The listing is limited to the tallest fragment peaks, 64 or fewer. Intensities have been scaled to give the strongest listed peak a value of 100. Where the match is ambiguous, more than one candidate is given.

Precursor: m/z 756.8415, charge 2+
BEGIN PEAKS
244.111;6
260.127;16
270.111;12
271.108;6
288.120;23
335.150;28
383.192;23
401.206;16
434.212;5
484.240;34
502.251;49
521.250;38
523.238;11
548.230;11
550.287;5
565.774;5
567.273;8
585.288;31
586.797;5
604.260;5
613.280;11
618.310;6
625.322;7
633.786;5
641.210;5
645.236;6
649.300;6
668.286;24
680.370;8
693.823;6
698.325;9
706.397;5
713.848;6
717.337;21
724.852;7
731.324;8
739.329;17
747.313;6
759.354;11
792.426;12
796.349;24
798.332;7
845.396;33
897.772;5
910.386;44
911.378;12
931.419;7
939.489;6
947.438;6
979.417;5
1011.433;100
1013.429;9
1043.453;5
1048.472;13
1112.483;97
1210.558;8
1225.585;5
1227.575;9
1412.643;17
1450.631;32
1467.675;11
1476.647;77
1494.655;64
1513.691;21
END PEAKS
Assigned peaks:
- y2 +C(cam)R, 335.15
- y3 +V, 434.21
- y4 +S, 521.25
- y5 +M(ox), 668.29
- y6 +Q, 796.35
- y7 +N, 910.39
- y8 +T, 1011.43
- y9 +T, 1112.48
- y10 +L, 1225.59
- y10++, 613.28
- b3 +(fo)-TGT, 288.12
- b4 +L, 401.21
- b5 +T, 502.25
- b7 +TN, 717.34
- b8 +Q, 845.40
- y8-CH4SO, 947.44
- y9-NH3++, 548.23
- b3-H2O, 270.11
- b4-H2O, 383.19
- b5-H2O, 484.24
- b6-H2O, 585.29
- a3, 260.13
Possible sequences:
  (fo)-TGTLTTNQM(ox)SVC(cam)R | 85%
Modifications: formylation on the N-terminus, oxidation on M9 and carbamidomethylation on C12; Molecular formula: C58H101N19O24S2; Error: -1.6 ppm; Backbone bonds with an ion: 9 of 12; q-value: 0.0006; Residues the ladder does not order: T1-T3, C12-R13

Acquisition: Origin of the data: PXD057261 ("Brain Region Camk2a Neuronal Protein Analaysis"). The sample material stems from Mus musculus. Brain tissue sonicated in urea/SDS lysis buffer, lipid and nucleic acid removal, pre-clearing, enrichment of azide-labelled proteins on DBCO agarose beads, digestion, desalting; nanoElute C18 25 cm, 32 min gradient, timsTOF Pro DDA-PASEF. The sample: extract: BONCAT-labelled protein enrichment (DBCO beads). Protease used: trypsin. The spectra were recorded on timsTOF Pro.